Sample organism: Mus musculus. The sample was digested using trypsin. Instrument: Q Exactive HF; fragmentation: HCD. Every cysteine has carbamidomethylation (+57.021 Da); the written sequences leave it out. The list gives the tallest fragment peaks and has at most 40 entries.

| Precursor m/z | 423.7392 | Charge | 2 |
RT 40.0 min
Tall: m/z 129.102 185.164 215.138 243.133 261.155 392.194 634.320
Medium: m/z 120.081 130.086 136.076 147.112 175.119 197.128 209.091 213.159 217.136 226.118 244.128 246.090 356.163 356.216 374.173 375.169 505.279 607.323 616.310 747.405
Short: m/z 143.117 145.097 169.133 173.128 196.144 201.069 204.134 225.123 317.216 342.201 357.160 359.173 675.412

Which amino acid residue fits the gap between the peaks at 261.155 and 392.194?
Gap of 131.039 observed, consistent with residue mass 131.040 for methionine (M).

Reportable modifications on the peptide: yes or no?
No, there is none to report.

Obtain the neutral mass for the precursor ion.
Using (m/z − 1.00728) × 2, the mass is 845.464 Da.

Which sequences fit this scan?
1. VLELMNK (almost certain)

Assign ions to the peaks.
129.102 → y1-H2O
130.086 → y1-NH3
147.112 → y1
185.164 → a2
213.159 → b2
215.138 → internal-LE-CO
225.123 → internal-LE-H2O
243.133 → internal-LE
244.128 → y2-NH3
246.090 → internal-MN
261.155 → y2
342.201 → b3
356.163 → internal-ELM-H2O
356.216 → internal-LEL
359.173 → internal-LMN
374.173 → internal-ELM
375.169 → y3-NH3
392.194 → y3
505.279 → y4
616.310 → y5-H2O
634.320 → y5
747.405 → y6

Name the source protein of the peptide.
Nuclear pore complex protein Nup93 (Nup93, Q8BJ71), residues 638 to 644.

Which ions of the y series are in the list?
y1, y2, y3, y4, y5 and y6.

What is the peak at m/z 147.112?
m/z 147.112 is due to y1, that is, the last residue (K), charge 1+.